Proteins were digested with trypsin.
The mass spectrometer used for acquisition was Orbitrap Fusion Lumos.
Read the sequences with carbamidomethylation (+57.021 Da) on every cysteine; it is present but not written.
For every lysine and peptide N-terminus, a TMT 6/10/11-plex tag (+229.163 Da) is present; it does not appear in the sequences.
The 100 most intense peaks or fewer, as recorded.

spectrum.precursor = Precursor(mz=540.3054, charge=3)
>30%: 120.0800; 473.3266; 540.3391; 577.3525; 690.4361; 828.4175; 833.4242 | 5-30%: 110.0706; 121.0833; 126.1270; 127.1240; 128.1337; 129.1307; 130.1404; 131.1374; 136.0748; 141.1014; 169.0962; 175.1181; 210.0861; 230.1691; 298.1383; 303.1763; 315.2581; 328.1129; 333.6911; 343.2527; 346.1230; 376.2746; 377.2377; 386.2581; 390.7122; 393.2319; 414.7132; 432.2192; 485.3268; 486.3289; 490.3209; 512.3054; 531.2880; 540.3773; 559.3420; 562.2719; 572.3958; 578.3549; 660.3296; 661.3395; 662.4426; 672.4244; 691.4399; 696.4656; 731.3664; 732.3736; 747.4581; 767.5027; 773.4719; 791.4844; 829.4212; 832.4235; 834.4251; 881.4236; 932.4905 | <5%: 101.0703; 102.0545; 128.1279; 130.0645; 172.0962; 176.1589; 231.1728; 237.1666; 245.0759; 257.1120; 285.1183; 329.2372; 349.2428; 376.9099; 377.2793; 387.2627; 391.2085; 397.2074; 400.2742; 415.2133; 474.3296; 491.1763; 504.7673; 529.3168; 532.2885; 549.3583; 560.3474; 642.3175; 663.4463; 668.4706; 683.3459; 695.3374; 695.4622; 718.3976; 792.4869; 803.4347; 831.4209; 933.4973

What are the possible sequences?
LFSLTPAEVEQR
Reliability: confident
Also possible: none close

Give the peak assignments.
b(3)	577.3525
y(7)	828.4175
imm. F	120.0800
b(4)	690.4361
y(6)	731.3664
cleaved tag	230.1691
y(7) iso1	829.4212
y(5)	660.3296
reporter	130.1404
reporter	128.1337
reporter	126.1270
b(5)	791.4844
y(4)	531.2880
b(2)	490.3209
b(1)	343.2527
reporter	127.1240
y(2)	303.1763
b(3)-H2O	559.3420
y(7)^2	414.7132
reporter	129.1307
b(4) iso1	691.4399
internal PAE	298.1383
b(3) iso1	578.3549
a(4)	662.4426
reporter	131.1374
internal PA-CO	141.1014
internal PA	169.0962
imm. F iso1	121.0833
y(1)	175.1181
y(6) iso1	732.3736
y(3)	432.2192
b(5)-H2O	773.4719
a(1)	315.2581
b(4)-H2O	672.4244
b(5) iso1	792.4869
y(5)-H2O	642.3175
a(3)	549.3583
y(7)^2 iso1	415.2133
internal PAEV	397.2074
a(4) iso1	663.4463
cleaved tag iso1	231.1728
y(4) iso1	532.2885
reporter	128.1279
b(3)-H2O iso1	560.3474
imm. E	102.0545
imm. Q	101.0703

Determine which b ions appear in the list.
b1, b2, b3, b4 and b5.

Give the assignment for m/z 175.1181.
m/z 175.1181 represents y(1), namely the last residue (R), charge 1+.

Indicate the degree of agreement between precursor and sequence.
theoretical_mz=540.3049; error=+0.9 ppm.